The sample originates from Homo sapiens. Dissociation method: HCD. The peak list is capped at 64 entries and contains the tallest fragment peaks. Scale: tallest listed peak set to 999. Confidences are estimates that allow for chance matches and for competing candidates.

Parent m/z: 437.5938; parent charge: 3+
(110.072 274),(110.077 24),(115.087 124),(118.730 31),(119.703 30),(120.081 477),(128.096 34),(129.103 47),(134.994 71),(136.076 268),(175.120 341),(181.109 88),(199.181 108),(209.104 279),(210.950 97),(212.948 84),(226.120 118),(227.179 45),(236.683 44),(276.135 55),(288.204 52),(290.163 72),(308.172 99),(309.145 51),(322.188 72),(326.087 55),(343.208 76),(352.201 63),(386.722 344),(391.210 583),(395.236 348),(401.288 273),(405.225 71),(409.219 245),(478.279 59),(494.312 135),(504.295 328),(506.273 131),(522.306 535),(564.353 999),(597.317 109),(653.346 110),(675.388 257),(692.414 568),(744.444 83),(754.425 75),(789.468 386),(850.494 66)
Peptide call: HAVTLPQYLIR
ID confidence: 0.99
Modified residues: none; Elemental formula: C61H99N17O15; Monoisotopic mass: 1309.7507 Da; Precursor error: +6.8 ppm; Explained intensity: 74%; Backbone bonds with an ion: 9 of 10; Species: Homo sapiens; Observed mass: 1309.760 Da
Peak identities:
- y4, 564.353
- b4-H2O, 391.210
- y5, 692.414
- b5, 522.306
- y6, 789.468
- y6^2, 395.236
- y6-NH3^2, 386.722
- y1, 175.120
- b5-H2O, 504.295
- b2, 209.104
- imm H, 110.072
- y3, 401.288
- imm Y, 136.076
- y5-NH3, 675.388
- b4, 409.219
- a5, 494.312
- int. PQ, 226.120
- b3, 308.172
- a2, 181.109
- b3-H2O, 290.163
- y2, 288.204